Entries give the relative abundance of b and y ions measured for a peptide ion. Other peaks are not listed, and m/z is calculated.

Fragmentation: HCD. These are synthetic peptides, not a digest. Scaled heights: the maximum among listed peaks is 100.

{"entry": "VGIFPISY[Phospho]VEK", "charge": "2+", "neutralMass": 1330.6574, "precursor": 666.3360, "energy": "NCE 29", "peak_list": [[147.113,1.00,"y1"],[157.097,2.00,"b2"],[270.181,31.01,"b3"],[417.250,5.00,"b4"],[458.215,20.00,"y7^2"],[531.749,23.00,"y8^2"],[618.253,3.00,"y4"],[705.286,9.00,"y5"],[818.370,7.00,"y6"],[915.422,100.00,"y7"],[1062.491,27.00,"y8"],[1175.575,1.00,"y9"],[1232.596,4.00,"y10"]]}

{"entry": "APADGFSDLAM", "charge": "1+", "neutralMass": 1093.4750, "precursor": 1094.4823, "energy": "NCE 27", "peak_list": [[169.097,7.00,"b2"],[221.095,2.00,"y2"],[240.134,3.00,"b3"],[334.180,1.00,"y3"],[355.161,17.00,"b4"],[412.183,10.00,"b5"],[559.251,36.01,"b6"],[646.283,15.00,"b7"],[683.307,2.00,"y6"],[740.328,4.00,"y7"],[761.310,100.00,"b8"],[855.355,2.00,"y8"],[874.394,89.99,"b9"],[926.392,2.00,"y9"],[945.431,41.99,"b10"],[1023.445,14.00,"y10"]]}

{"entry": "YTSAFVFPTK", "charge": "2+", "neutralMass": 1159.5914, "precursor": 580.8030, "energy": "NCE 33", "peak_list": [[147.113,10.00,"y1"],[248.160,9.00,"y2"],[265.118,22.00,"b2"],[345.213,100.00,"y3"],[352.150,2.00,"b3"],[423.187,1.00,"b4"],[492.282,52.00,"y4"],[591.350,18.99,"y5"],[738.419,26.00,"y6"],[809.456,14.00,"y7"],[896.488,54.00,"y8"],[997.535,16.00,"y9"]]}

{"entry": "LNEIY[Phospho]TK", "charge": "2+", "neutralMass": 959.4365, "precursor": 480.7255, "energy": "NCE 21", "peak_list": [[147.113,3.00,"y1"],[228.134,97.02,"b2"],[248.160,9.00,"y2"],[357.177,39.99,"b3"],[367.162,3.00,"y5^2"],[424.184,25.00,"y6^2"],[470.261,8.00,"b4"],[491.190,100.00,"y3"],[604.274,64.99,"y4"],[713.291,2.00,"b5"],[733.317,99.02,"y5"],[814.338,2.00,"b6"],[847.360,72.02,"y6"]]}